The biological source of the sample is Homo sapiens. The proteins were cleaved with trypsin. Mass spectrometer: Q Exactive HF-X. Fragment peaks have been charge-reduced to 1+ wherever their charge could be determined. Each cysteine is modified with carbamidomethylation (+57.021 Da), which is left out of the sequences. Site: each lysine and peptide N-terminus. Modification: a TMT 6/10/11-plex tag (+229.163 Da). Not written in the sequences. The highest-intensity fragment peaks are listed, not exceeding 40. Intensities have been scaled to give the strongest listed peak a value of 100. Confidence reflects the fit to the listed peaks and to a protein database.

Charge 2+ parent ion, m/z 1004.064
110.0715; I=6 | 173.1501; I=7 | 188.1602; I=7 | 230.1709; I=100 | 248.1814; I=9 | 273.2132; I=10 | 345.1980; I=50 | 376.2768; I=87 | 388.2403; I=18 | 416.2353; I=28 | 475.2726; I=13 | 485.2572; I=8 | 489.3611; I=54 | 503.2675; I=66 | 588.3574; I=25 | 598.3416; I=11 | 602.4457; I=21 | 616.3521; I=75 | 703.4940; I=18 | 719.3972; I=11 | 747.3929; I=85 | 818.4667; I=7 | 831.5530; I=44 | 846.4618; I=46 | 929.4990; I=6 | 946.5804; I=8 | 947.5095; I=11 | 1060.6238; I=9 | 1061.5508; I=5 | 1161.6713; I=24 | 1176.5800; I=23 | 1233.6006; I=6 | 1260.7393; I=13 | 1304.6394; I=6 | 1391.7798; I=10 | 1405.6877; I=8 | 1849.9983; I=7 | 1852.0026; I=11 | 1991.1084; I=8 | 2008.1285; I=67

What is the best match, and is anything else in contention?
DASLMVTNDGATILK (confidence 99%)

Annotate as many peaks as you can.
cleaved tag	230.1709
y1	376.2768
b5	747.3929
b4	616.3521
b3	503.2675
y2	489.3611
b1	345.1980
b6	846.4618
y6	831.5530
b2	416.2353
a4	588.3574
y9	1161.6713
b9	1176.5800
y3	602.4457
a2	388.2403
y4	703.4940
a3	475.2726
y10	1260.7393
b7	947.5095
b4-H2O	598.3416
a5	719.3972
y11	1391.7798
y8	1060.6238
b12	1405.6877
y7	946.5804
b3-H2O	485.2572
a6	818.4667
b11	1304.6394
b7-H2O	929.4990
b10	1233.6006
b8	1061.5508

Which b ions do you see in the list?
b1, b2, b3, b4, b5, b6, b7, b8, b9, b10, b11 and b12.

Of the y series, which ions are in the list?
y1, y2, y3, y4, y6, y7, y8, y9, y10 and y11.